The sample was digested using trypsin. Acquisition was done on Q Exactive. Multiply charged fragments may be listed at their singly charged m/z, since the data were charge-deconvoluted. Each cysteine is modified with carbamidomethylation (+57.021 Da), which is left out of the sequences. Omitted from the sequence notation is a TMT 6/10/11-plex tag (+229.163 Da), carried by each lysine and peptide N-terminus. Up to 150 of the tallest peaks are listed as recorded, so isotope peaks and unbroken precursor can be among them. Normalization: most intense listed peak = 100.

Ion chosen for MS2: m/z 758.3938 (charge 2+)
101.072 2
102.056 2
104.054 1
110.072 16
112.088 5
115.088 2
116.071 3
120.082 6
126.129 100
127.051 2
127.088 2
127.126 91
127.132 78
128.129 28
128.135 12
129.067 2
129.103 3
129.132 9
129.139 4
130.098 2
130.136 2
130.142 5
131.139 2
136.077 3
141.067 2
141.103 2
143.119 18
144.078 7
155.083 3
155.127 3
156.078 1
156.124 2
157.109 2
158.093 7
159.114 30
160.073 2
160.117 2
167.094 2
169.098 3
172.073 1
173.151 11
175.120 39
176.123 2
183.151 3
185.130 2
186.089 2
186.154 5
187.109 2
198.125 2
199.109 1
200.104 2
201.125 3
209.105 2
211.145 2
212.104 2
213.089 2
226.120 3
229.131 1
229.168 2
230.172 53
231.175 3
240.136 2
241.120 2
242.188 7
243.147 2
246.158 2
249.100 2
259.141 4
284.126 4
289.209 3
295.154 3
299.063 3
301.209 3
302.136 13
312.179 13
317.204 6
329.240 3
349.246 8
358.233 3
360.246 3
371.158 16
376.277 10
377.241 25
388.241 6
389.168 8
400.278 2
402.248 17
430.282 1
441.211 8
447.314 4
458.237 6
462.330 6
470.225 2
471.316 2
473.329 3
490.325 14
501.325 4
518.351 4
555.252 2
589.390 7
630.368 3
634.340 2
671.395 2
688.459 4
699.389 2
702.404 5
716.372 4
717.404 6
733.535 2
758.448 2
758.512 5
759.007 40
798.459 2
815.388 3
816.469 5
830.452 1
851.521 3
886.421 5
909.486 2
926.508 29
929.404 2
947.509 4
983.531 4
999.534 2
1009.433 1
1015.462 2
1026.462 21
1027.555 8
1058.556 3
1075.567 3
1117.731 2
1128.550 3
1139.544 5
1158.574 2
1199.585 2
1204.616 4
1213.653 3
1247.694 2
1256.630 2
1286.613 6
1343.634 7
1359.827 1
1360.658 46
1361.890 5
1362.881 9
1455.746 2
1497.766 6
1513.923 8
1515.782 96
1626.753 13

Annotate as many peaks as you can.
imm. Q (101.07); imm. E (102.06); imm. M (104.05); imm. H (110.07); imm. R-NH3 (112.09); tag reporter (126.13); tag reporter (127.13); tag reporter (127.13); tag reporter (128.13); tag reporter (128.14); tag reporter (129.13); tag reporter (129.14); tag reporter (130.14); tag reporter (130.14); tag reporter (131.14); y1-H2O+ (157.11); y1-NH3+ (158.09); y1+ (175.12); y1+ iso1 (176.12); intact tag (230.17); intact tag iso1 (231.18); a1+ (289.21); y2-NH3+ (295.15); y2+ (312.18); b1+ (317.20); a2+ (360.25); b2+ (388.24); a3+ (473.33); b3+ (501.33); b4+ (630.37); b5-H2O+ (699.39); b5+ (717.40); b6-H2O+ (798.46); b6+ (816.47); y7+ (886.42); b7+ (947.51); y8+ (1015.46); b8-NH3+ (1058.56); b8+ (1075.57); y9+ (1128.55); y10+ (1199.59); b9+ (1204.62); p+ (1515.78)

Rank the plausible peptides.
SAIESVMQEHR
Confidence in the match: 99%